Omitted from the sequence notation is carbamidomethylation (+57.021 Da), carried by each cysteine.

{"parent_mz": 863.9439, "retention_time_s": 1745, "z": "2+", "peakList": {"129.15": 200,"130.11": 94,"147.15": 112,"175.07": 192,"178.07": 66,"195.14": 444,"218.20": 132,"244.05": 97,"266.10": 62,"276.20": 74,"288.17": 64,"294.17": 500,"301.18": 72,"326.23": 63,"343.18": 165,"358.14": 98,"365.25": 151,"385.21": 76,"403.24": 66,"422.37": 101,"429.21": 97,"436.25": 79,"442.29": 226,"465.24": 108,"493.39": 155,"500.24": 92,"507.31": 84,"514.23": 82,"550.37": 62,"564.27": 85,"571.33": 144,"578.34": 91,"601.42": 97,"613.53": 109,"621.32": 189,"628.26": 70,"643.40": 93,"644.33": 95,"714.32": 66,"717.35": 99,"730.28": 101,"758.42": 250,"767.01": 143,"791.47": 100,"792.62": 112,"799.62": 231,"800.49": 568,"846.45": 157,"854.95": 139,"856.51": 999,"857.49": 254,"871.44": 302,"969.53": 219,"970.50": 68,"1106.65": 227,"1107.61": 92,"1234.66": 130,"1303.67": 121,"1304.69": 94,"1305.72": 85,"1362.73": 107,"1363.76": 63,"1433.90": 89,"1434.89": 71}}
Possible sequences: {"GHVAGAQHIPMGEVPAR": "99%"}
Chemical formula: C74H119N25O21S | Precursor mass error: -0.0 ppm | Explained intensity: 66% | Species: Mycolicibacterium smegmatis | Observed mass: 1725.873 Da | Order not fixed by the main ion series: G1-H2, P10-M11, P15-A16
Peak assignments:
y8 856.51
b3 294.17
b2 195.14
b9 871.44
y8 iso1 857.49
b8 758.42
y10 1106.65
y4 442.29
y9 969.53
y1 175.07
b7 621.32
y3 343.18
b6 493.39
b4 365.25
y5 571.33
y15²⁺ 767.01
prec-H2O²⁺ 854.95
y11 1234.66
a6 465.24
y13 1362.73
b5 422.37
y14²⁺ 717.35
y8²⁺ 429.21
b13²⁺ 643.40
y10 iso1 1107.61
y14 1433.90
y12 1305.72
b9²⁺ 436.25
b3-H2O 276.20
y14 iso1 1434.89
y6 628.26
y9 iso1 970.50
b2-NH3 178.07
y3-NH3 326.23
y13 iso1 1363.76
a3 266.10
b11²⁺ 550.37

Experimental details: Biological source: Mycolicibacterium smegmatis. Sample conditions: material: whole cells; medium: Middlebrook 7H9; time: mid-exponential phase (OD600 0.8); genotype: wild type. Cleavage enzyme: trypsin. Run on Orbitrap Fusion. Fragment m/z values are accurate only to about 0.5.